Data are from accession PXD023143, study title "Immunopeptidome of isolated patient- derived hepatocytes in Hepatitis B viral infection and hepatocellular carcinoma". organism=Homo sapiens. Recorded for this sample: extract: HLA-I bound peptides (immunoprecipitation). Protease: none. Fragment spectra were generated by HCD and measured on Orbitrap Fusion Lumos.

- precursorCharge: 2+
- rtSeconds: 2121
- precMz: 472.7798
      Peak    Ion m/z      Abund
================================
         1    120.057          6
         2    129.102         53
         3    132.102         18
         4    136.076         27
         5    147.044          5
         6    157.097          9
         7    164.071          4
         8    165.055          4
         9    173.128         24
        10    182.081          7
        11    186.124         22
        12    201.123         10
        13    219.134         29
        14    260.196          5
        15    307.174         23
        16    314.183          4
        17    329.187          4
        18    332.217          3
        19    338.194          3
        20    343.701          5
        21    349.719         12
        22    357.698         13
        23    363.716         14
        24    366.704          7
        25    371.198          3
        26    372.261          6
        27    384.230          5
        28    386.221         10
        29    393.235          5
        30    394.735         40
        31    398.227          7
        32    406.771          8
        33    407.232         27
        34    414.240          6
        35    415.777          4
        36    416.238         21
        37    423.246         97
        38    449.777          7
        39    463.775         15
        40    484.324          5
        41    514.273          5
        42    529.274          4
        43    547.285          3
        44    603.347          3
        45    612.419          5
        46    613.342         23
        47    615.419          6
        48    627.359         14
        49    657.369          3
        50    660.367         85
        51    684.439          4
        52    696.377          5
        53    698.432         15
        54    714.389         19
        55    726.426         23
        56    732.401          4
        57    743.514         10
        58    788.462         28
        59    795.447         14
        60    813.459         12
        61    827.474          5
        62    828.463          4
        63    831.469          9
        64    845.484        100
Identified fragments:
ion	m/z
y1+	132.102
y2+	219.134
y3+	332.217
y5+	603.347
y6+	660.367
y7+	788.462
y7++	394.735
y8+	845.484
y8++	423.246
b2+	157.097
b6+	613.342
b6++	307.174
b7+	726.426
b7++	363.716
b8+	813.459
b8++	407.232
y2-H2O+	201.123
y7-NH3++	386.221
y8-H2O+	827.474
y8-NH3+	828.463
y8-H2O++	414.240
b8-H2O+	795.447
b8-H2O++	398.227
a2+	129.102
a7+	698.432
p-H2O++	463.775
int(GK)	186.124
Rank 1: VGKGRDISL
Posterior probability: 0.99
Modifications: none; Elemental formula: C40H73N13O13; Monoisotopic mass: 943.5451 Da; Explained intensity: 71%; Cleavages seen: 7 of 8; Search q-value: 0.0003; Species: Homo sapiens